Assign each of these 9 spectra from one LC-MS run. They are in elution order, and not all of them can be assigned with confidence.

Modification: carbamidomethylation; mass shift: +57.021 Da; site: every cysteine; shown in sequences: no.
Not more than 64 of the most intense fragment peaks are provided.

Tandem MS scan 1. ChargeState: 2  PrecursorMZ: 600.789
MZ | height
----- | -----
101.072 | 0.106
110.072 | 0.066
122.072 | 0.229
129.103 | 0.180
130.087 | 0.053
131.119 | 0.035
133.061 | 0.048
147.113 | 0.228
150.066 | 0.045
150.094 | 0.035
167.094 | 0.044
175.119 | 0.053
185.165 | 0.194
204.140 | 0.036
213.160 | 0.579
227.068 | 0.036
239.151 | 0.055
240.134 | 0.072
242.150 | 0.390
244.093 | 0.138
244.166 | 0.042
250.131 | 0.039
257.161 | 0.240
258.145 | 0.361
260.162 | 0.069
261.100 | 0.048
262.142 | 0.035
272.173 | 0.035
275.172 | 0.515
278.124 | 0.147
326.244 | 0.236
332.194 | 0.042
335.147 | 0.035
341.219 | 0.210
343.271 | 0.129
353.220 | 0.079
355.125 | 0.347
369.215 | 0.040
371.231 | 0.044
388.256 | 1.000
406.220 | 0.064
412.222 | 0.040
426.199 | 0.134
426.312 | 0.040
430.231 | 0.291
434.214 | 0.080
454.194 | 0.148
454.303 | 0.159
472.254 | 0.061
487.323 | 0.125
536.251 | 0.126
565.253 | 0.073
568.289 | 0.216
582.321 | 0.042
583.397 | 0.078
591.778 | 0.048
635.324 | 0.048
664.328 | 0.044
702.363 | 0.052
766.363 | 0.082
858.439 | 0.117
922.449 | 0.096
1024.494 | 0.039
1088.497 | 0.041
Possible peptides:
  DQVM[Oxidation]QQNPPK - outside chance
Identified fragments: 147.113 (y(1)), 341.219 (y(3)), 129.103 (y(1)-H2O), 244.093 (b(2)), 426.199 (b(4)-CH4SO), 101.072 (imm. Q), 130.087 (y(1)-NH3), 591.778 (precursor-H2O^2), 244.166 (y(2)), 227.068 (b(2)-NH3)

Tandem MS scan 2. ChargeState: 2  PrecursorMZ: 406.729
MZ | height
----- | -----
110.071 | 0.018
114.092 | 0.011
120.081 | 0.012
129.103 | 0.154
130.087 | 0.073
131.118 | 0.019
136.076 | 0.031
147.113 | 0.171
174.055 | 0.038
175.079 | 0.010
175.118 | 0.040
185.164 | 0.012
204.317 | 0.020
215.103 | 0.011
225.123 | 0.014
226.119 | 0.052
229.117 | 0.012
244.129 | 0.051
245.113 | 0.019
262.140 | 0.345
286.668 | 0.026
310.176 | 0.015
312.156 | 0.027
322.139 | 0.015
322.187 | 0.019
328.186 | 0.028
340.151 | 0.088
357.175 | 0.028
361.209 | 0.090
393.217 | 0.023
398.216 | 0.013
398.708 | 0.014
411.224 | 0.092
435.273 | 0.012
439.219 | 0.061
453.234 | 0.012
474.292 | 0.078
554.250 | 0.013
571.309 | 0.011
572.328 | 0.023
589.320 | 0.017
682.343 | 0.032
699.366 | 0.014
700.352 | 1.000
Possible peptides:
  LQD[Dehydrated]LVDK - favoured
Identified fragments: 262.140 (y(2)), 147.113 (y(1)), 129.103 (y(1)-H2O), 361.209 (y(3)), 474.292 (y(4)), 130.087 (y(1)-NH3), 244.129 (y(2)-H2O), 682.343 (y(6)-NH3), 328.186 (int. LVD), 245.113 (y(2)-NH3), 322.139 (b(3)-NH3), 310.176 (int. D[Dehydrated]LV), 699.366 (y(6)), 225.123 (b(2)-NH3), 398.216 (precursor-NH3^2), 571.309 (y(5))

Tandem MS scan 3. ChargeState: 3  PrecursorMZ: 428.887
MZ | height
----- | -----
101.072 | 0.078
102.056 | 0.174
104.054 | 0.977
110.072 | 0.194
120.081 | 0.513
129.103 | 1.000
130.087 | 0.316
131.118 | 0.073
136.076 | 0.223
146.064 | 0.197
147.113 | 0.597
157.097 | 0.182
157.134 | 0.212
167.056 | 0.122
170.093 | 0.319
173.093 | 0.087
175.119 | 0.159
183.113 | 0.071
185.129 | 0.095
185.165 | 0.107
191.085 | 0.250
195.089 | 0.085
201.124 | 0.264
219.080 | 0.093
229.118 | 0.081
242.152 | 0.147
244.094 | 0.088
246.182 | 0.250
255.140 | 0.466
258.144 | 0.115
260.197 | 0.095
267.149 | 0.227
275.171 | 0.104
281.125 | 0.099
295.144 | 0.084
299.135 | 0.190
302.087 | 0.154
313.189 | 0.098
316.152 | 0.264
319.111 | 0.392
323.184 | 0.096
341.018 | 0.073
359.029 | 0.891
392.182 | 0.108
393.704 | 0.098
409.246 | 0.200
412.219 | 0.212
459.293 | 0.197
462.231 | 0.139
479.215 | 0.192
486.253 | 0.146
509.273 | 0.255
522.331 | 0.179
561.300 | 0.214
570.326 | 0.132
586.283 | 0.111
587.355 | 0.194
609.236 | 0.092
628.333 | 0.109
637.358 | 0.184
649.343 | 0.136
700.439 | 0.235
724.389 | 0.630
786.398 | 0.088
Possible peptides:
  LAENAHNVW[Trp->Kynurenin]AR - outside chance
Identified fragments: 157.134 (a(2)), 110.072 (imm. H), 102.056 (imm. E), 175.119 (y(1)), 649.343 (y(5)), 586.283 (y(10)^2), 393.704 (y(6)^2), 185.129 (b(2)), 786.398 (y(6))

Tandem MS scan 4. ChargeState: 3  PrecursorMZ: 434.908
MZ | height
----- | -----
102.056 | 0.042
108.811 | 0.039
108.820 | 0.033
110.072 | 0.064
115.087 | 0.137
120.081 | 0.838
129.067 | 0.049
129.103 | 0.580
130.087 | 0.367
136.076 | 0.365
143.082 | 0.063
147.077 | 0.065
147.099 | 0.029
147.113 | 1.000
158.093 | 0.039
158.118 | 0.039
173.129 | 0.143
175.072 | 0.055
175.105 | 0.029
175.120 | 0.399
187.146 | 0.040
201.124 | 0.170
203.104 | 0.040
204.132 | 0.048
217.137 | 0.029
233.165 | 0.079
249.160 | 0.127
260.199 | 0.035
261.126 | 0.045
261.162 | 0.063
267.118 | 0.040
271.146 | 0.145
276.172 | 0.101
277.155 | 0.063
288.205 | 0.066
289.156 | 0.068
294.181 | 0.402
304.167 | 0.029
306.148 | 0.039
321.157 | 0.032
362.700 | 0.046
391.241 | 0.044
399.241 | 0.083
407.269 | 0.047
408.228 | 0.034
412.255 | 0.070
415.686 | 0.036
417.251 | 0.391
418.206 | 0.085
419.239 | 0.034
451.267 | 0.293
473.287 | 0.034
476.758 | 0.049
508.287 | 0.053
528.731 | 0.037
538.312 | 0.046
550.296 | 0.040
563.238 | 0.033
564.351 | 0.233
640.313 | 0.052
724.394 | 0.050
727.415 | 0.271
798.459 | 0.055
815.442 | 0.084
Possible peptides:
  SSISLGW[Dioxidation]KPPAK - outside chance
Identified fragments: 147.113 (y(1)), 129.103 (y(1)-H2O), 130.087 (y(1)-NH3), 201.124 (y(2)-NH3), 815.442 (y(7)), 412.255 (y(4)), 147.077 (a(2)), 175.072 (b(2)), 508.287 (y(9)^2), 408.228 (y(7)^2)

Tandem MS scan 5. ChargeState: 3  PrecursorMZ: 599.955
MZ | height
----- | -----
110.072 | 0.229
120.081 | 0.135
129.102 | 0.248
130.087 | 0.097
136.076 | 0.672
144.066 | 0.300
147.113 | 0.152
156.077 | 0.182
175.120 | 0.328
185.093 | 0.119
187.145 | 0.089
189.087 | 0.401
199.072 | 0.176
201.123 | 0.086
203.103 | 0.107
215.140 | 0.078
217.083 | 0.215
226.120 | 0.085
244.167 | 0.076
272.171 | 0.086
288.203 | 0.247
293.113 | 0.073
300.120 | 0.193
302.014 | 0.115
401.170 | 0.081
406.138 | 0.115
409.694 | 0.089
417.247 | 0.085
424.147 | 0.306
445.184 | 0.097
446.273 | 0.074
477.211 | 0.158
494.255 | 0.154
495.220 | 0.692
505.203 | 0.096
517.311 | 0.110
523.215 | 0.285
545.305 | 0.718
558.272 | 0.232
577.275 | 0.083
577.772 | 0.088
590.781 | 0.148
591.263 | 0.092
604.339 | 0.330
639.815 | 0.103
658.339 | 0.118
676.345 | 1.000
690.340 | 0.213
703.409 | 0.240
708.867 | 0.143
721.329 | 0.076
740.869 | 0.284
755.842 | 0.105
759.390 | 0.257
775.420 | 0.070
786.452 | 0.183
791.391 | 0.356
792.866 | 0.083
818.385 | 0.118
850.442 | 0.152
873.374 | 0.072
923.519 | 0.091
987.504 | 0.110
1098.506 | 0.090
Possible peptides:
  DTTTTTW[Trp->Kynurenin]HM[Oxidation]VSATVAR - probable
Identified fragments: 189.087 (a(2)), 791.391 (y(14)^2), 604.339 (y(6)), 175.120 (y(1)), 740.869 (y(13)^2), 759.390 (y(14)-CH4SO^2), 703.409 (y(7)), 110.072 (imm. H), 217.083 (b(2)), 690.340 (y(12)^2), 300.120 (b(3)-H2O), 786.452 (y(8)-CH4SO), 199.072 (b(2)-H2O), 494.255 (y(9)^2), 850.442 (y(8)), 708.867 (y(13)-CH4SO^2), 658.339 (y(12)-CH4SO^2), 517.311 (y(5)), 987.504 (y(9)), 639.815 (y(11)^2), 401.170 (b(4)-H2O), 446.273 (y(4))

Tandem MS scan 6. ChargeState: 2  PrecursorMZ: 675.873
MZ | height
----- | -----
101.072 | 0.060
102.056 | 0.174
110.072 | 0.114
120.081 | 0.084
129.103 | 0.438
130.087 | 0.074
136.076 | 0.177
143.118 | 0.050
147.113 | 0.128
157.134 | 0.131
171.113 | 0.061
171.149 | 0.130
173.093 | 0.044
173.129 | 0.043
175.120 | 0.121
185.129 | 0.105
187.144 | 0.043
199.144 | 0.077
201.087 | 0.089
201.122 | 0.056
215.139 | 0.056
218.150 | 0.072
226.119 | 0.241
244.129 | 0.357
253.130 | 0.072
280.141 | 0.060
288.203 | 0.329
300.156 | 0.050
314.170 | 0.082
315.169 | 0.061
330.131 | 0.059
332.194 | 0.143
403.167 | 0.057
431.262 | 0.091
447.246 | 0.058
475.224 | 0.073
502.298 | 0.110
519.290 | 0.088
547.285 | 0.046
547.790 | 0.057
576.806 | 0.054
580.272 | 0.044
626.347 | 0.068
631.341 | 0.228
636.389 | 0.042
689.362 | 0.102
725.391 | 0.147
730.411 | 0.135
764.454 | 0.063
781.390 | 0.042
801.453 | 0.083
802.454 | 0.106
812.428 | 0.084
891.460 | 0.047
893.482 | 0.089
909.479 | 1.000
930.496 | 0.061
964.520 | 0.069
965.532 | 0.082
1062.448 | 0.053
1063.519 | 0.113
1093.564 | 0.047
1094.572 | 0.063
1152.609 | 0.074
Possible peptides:
  VVDKPSPPQDLR - secure
Identified fragments: 909.479 (y(8)), 288.203 (y(2)), 725.391 (y(6)), 171.149 (a(2)), 175.120 (y(1)), 802.454 (b(8)-H2O), 519.290 (y(9)^2), 812.428 (y(7)), 314.170 (b(3)), 199.144 (b(2)), 1152.609 (y(10)), 626.347 (b(6)), 930.496 (b(9)-H2O), 101.072 (imm. Q), 576.806 (y(10)^2), 891.460 (y(8)-H2O)

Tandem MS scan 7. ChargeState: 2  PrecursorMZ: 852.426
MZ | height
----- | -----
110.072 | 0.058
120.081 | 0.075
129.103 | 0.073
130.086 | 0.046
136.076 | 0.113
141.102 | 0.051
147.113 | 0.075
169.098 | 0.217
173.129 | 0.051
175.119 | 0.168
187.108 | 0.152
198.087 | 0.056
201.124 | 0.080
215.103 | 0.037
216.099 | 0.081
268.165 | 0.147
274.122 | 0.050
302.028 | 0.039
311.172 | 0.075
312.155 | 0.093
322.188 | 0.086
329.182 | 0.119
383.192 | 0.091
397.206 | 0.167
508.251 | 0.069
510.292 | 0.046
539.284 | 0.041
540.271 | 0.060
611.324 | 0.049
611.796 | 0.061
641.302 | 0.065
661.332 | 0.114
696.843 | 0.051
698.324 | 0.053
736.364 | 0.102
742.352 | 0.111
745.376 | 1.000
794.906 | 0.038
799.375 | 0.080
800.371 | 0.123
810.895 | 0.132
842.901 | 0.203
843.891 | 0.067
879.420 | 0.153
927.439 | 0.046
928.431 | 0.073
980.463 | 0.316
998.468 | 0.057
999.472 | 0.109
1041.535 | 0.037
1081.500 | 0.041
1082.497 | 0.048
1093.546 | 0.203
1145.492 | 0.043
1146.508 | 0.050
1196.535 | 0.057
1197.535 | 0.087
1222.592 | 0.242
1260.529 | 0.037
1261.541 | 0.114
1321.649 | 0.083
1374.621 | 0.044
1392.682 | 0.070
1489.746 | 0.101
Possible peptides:
  DVPAVEITHTFW[Trp->Kynurenin]ER - probable
Identified fragments: 745.376 (y(12)^2), 980.463 (y(7)), 1222.592 (y(9)), 169.098 (int. PA), 1093.546 (y(8)), 175.119 (y(1)), 397.206 (int. PAVE), 879.420 (y(6)), 187.108 (a(2)), 268.165 (int. VPA), 661.332 (y(10)^2), 742.352 (y(5)), 736.364 (y(12)-H2O^2), 1489.746 (y(12)), 312.155 (b(3)), 383.192 (b(4)), 1321.649 (y(10)), 120.081 (imm. F), 1392.682 (y(11)), 641.302 (y(4)), 611.796 (y(9)^2), 110.072 (imm. H), 696.843 (y(11)^2), 141.102 (int. PA-CO), 510.292 (int. PAVEI), 794.906 (y(13)^2), 215.103 (b(2))

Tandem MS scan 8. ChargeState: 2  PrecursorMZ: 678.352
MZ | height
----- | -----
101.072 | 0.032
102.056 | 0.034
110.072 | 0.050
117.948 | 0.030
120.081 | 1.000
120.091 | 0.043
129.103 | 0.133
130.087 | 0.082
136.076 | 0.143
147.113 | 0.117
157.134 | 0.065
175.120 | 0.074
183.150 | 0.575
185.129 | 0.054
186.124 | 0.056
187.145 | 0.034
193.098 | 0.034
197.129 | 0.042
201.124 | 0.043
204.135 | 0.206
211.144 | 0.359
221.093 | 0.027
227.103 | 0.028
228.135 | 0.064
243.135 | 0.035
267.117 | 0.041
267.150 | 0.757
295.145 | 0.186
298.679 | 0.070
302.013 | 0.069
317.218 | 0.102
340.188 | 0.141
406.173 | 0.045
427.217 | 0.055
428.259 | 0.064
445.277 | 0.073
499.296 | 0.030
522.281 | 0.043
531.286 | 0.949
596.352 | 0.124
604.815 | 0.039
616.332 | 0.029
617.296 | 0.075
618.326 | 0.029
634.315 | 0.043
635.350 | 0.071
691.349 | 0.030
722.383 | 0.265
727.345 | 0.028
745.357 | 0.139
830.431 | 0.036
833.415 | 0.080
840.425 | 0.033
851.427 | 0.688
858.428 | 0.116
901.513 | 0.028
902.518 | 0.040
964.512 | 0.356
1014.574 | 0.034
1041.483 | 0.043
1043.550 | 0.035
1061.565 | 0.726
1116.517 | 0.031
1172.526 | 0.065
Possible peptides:
  FFPLESW[Trp->Kynurenin]QIGK - probable
Identified fragments: 120.081 (imm. F), 531.286 (y(9)^2), 267.150 (a(2)), 1061.565 (y(9)), 851.427 (y(7)), 183.150 (int. PL-CO), 211.144 (int. PL), 964.512 (y(8)), 722.383 (y(6)), 204.135 (y(2)), 295.145 (b(2)), 340.188 (int. PLE), 745.357 (int. PLESW[Trp->Kynurenin]Q), 129.103 (y(1)-H2O), 147.113 (y(1)), 317.218 (y(3)), 130.087 (y(1)-NH3), 833.415 (y(7)-H2O), 617.296 (int. PLESW[Trp->Kynurenin]), 445.277 (y(4)), 635.350 (y(5)), 186.124 (y(2)-H2O), 427.217 (int. PLES), 406.173 (int. SW[Trp->Kynurenin]Q), 522.281 (y(9)-H2O^2), 604.815 (y(10)^2), 1043.550 (y(9)-H2O), 243.135 (int. LE), 102.056 (imm. E), 101.072 (imm. Q), 618.326 (y(5)-NH3)

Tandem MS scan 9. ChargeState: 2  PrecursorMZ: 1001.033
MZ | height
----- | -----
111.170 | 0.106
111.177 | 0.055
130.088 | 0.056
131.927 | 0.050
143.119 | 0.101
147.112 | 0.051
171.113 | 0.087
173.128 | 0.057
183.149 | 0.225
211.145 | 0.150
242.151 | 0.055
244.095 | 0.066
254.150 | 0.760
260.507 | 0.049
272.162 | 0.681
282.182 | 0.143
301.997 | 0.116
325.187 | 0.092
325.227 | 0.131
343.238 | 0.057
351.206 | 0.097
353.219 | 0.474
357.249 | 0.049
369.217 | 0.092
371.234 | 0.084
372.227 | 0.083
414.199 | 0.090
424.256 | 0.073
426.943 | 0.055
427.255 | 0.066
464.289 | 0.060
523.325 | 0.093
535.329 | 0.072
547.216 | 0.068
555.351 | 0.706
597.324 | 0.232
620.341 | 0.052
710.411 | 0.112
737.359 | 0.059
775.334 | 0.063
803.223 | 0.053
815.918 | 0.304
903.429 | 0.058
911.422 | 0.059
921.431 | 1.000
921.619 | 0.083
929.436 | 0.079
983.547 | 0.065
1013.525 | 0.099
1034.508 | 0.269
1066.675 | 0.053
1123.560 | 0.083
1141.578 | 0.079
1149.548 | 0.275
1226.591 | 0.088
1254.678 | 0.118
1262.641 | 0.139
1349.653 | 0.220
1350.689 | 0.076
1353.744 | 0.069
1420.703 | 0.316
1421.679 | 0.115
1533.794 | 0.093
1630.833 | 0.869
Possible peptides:
  GLTVPIASIDIPSGW[Trp->Kynurenin]DVEK - favoured
Identified fragments: 921.431 (y(8)), 1630.833 (y(15)), 254.150 (b(3)-H2O), 272.162 (b(3)), 353.219 (b(4)-H2O), 1420.703 (y(13)), 815.918 (y(15)^2), 1149.548 (y(10)), 1034.508 (y(9)), 597.324 (int. PIASID), 183.149 (int. PI-CO), 1349.653 (y(12)), 211.145 (int. PI), 282.182 (int. PIA), 1262.641 (y(11)), 143.119 (a(2)), 1533.794 (y(14)), 369.217 (int. PIAS), 171.113 (b(2)), 371.234 (b(4)), 547.216 (int. PSGW[Trp->Kynurenin]D), 737.359 (y(6)), 903.429 (y(8)-H2O), 130.088 (y(1)-NH3), 147.112 (y(1))

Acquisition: Sample source (organism): Homo sapiens. The sample: run type: pooled QC; method: Q Exactive HF-X, label-free data-dependent acquisition, unfractionated. The protease used was trypsin. Note that fragmentation was by HCD.